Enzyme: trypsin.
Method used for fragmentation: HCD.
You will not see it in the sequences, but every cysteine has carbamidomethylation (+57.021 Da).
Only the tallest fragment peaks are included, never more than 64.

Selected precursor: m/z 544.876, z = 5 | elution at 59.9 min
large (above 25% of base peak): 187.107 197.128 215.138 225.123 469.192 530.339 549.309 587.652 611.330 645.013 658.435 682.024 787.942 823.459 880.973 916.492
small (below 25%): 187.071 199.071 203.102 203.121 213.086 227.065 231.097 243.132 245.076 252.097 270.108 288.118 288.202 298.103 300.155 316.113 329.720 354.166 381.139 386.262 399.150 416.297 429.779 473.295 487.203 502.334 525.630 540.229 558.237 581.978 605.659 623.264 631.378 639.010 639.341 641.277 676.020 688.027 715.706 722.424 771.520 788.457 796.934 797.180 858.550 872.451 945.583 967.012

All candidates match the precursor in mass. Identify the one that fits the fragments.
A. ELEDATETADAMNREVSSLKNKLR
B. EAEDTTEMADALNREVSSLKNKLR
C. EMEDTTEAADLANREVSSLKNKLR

The answer is A. Matched b and y ions per candidate: 26 for A, 12 for B and 12 for C.

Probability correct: 0.99
Annotated peaks:
  288.20 y2
  416.30 y3
  530.34 y4
  658.44 y5
  329.72 y5^2+
  771.52 y6
  386.26 y6^2+
  858.55 y7
  429.78 y7^2+
  945.58 y8
  473.30 y8^2+
  722.42 y12^2+
  787.94 y13^2+
  525.63 y13^3+
  823.46 y14^2+
  549.31 y14^3+
  880.97 y15^2+
  587.65 y15^3+
  916.49 y16^2+
  611.33 y16^3+
  967.01 y17^2+
  645.01 y17^3+
  688.03 y18^3+
  243.13 b2
  487.20 b4
  558.24 b5
  225.12 b2-H2O
  354.17 b3-H2O
  469.19 b4-H2O
  540.23 b5-H2O
  641.28 b6-H2O
  215.14 a2
  187.07 int. DA
  187.11 int. VS
  203.10 int. TE-CO
  213.09 int. TE-H2O
  227.07 int. ED-H2O
  231.10 int. TE
  245.08 int. ED
  270.11 int. DAT-H2O
  288.12 int. DAT
  298.10 int. EDA-H2O
  316.11 int. EDA